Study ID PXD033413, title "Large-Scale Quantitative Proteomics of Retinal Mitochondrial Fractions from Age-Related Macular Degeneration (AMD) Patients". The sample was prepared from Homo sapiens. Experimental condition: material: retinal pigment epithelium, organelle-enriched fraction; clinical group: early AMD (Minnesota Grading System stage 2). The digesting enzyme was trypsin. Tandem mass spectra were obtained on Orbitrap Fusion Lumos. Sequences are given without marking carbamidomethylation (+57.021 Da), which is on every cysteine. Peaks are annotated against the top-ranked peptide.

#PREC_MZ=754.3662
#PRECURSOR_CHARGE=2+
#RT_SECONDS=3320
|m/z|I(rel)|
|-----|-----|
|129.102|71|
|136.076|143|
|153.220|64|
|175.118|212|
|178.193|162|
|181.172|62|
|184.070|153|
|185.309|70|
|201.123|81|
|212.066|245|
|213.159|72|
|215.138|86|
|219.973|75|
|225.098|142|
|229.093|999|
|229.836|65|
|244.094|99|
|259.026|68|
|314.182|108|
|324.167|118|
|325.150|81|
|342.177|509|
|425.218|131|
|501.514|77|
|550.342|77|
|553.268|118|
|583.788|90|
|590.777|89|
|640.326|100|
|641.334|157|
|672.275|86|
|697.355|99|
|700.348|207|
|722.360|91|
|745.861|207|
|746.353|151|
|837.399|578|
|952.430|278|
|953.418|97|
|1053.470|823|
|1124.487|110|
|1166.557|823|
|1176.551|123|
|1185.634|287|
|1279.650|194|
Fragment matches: 175.118 [y1 +R] | 425.218 [y3 +YS] | 553.268 [y4 +Q] | 700.348 [y5 +F] | 837.399 [y6 +H] | 952.430 [y7 +D] | 1053.470 [y8 +T] | 1166.557 [y9 +L] | 583.788 [y9 2+] | 1279.650 [y10 +I] | 640.326 [y10 2+] | 697.355 [y11 2+ +N] | 229.093 [b2 +NN] | 342.177 [b3 +I] | 212.066 [b2-NH3] | 324.167 [b3-H2O] | 325.150 [b3-NH3] | 314.182 [a3] | 745.861 [parent-NH3 2+] | 215.138 [LT internal] | 136.076 [immonium Y]
Putative peptide: NNILTDHFQYSR
Estimated confidence: 99%
Next best: none
Elemental formula: C66H98N20O21
Monoisotopic mass: 1506.7215 Da
Precursor error: -2.4 ppm
Explained intensity: 71%
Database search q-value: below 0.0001
Protein match: Solute carrier family 35 member E1 (SLC35E1, Q96K37)
Protein's organism: Homo sapiens